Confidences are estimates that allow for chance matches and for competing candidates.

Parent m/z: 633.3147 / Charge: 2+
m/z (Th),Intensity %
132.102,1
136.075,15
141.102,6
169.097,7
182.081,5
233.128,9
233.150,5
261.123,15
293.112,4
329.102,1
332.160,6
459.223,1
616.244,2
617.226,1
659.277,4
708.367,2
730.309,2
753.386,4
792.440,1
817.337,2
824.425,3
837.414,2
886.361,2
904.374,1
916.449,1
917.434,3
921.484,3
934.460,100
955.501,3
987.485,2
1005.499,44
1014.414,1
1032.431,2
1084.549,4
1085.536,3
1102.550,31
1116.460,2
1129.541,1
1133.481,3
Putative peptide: YPAPERLQEY
Probability: 99%
Modifications: none
Monoisotopic mass: 1264.6088 Da
Explained intensity: 88%
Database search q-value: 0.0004
Neutral mass: 1264.615 Da
Residues whose order the peaks leave open: R6-Q8
Identified fragments: 934.460 [y7]; 1005.499 [y8]; 1102.550 [y9]; 136.075 [imm. Y]; 261.123 [b2]; 233.128 [a2]; 169.097 [int PA]; 141.102 [int PA-CO]; 332.160 [b3]; 182.081 [y1]; 1084.549 [b9]; 293.112 [y2-H2O]; 753.386 [int PERLQE]; 1085.536 [y9-NH3]; 917.434 [y7-NH3]; 955.501 [b8]; 837.414 [y6]; 987.485 [y8-H2O]; 708.367 [y5]; 459.223 [y7-NH3^2+]; 916.449 [y7-H2O]
Apparently also in the isolation window: LPQEM[Oxidation]DSSQTL, 2+, precursor 632.79. Ions: 132.102 [y1]; 233.150 [y2]; 730.309 [b6]; 817.337 [b7]; 904.374 [b8]; 1032.431 [b9]; 1133.481 [b10]

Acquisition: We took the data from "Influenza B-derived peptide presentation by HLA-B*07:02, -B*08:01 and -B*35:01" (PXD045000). Species sampled: Homo sapiens. Experimental condition: strain: C1R.B*35:01; material: B-lymphoblastoid cells; genotype: transfected with HLA-B*35:01; treatment: uninfected; extract: HLA class I peptides immunopurified with W6/32 antibody; fraction: pool 4. Sample preparation did not include digestion with a protease. The data come from Q Exactive.